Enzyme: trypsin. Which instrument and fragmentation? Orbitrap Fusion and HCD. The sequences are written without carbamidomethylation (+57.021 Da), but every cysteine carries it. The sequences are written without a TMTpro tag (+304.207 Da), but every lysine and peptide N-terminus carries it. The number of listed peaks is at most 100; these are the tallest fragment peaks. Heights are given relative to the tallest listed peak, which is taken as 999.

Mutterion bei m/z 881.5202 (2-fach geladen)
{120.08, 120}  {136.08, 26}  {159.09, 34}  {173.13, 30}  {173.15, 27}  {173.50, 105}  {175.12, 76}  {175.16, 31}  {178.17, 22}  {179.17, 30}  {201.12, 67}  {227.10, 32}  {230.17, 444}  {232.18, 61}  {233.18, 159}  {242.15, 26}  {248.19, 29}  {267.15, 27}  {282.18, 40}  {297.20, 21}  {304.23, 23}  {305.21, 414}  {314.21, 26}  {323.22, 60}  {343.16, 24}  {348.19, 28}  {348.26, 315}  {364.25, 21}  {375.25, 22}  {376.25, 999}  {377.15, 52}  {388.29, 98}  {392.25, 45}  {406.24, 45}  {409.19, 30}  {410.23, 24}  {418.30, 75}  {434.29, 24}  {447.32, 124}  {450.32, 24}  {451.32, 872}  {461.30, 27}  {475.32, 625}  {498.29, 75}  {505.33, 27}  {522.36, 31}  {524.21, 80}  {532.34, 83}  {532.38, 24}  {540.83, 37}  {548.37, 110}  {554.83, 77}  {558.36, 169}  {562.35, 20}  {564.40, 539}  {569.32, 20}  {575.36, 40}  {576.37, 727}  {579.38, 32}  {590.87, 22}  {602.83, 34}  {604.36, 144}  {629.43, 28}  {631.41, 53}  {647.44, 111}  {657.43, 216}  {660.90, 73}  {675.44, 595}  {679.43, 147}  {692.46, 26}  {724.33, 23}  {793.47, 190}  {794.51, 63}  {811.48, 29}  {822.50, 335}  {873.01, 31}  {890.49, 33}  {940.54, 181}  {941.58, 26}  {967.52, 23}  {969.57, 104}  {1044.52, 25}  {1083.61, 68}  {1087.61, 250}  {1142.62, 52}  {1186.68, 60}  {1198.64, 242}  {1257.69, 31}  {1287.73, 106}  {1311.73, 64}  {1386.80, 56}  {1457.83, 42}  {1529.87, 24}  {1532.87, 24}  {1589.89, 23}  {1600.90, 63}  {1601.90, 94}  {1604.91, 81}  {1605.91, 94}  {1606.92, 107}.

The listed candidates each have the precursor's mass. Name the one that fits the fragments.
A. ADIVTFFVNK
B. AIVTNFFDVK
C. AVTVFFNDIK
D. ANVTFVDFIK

C = AVTVFFNDIK. The matched b and y ions number 5 for A, 4 for B, 18 for C and 6 for D.

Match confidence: very strong, 99%
Fragment annotation: 451.32 -> y1+, 564.40 -> y2+, 679.43 -> y3+, 793.47 -> y4+, 940.54 -> y5+, 1087.61 -> y6+, 1186.68 -> y7+, 1287.73 -> y8+, 1386.80 -> y9+, 376.25 -> b1+, 475.32 -> b2+, 576.37 -> b3+, 675.44 -> b4+, 822.50 -> b5+, 969.57 -> b6+, 1083.61 -> b7+, 1198.64 -> b8+, 1311.73 -> b9+, 434.29 -> y1-NH3+, 558.36 -> b3-H2O+, 657.43 -> b4-H2O+, 348.26 -> a1+, 447.32 -> a2+, 548.37 -> a3+, 647.44 -> a4+, 794.51 -> a5+, 941.58 -> a6+, 873.01 -> precursor-NH3++, 173.13 -> internal VT-CO, 201.12 -> internal VT, 343.16 -> internal NDI, 348.19 -> internal TVF, 377.15 -> internal FND, 409.19 -> internal FFN, 524.21 -> internal FFND, 120.08 -> imm F, 305.21 -> cleaved tag